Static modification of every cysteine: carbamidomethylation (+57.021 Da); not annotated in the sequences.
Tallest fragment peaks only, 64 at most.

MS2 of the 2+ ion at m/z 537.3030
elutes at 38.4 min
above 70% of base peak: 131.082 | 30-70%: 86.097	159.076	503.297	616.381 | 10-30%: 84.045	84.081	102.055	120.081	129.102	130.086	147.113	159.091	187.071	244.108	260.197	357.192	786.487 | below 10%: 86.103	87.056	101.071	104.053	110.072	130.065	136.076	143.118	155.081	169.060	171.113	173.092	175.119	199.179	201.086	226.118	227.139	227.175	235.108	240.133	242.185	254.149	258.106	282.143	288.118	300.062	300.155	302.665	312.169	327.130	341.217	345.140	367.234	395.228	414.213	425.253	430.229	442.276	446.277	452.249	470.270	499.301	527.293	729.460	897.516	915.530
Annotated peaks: 147.113: y1; 260.197: y2; 446.277: y3; 503.297: y4; 616.381: y5; 729.460: y6; 786.487: y7; 915.530: y8; 159.076: b2; 288.118: b3; 345.140: b4; 129.102: y1-H2O; 130.086: y1-NH3; 242.185: y2-H2O; 897.516: y8-H2O; 327.130: b4-H2O; 131.082: a2; 143.118: internal GI-CO; 169.060: internal EG-H2O; 171.113: internal GI; 173.092: internal AE-CO; 187.071: internal EG; 199.179: internal II-CO; 201.086: internal AE; 227.175: internal II; 244.108: internal GW; 258.106: internal AEG; 282.143: internal EGI-H2O; 300.155: internal EGI; 341.217: internal GIIG; 357.192: internal IGW; 84.045: immonium E-H2O; 84.081: immonium K-NH3; 86.097: immonium L/I; 102.055: immonium E; 159.091: immonium W
Match: SAEGIIGWLK
Reliability: firm
Not ruled out: none
Mods: none | Calculated mass: 1072.5917 Da | Bonds covered: 8 of 9 | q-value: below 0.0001 | Organism: Echinococcus multilocularis | Neutral mass: 1072.591 Da | Order not fixed by the main ion series: S1-A2

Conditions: Source species: Echinococcus multilocularis. Experimental condition: material: metacestode vesicle tissue; method: nanoLC C18, Q Exactive, data-dependent label-free. The protein sample was treated with trypsin for digestion. Fragmentation method: HCD.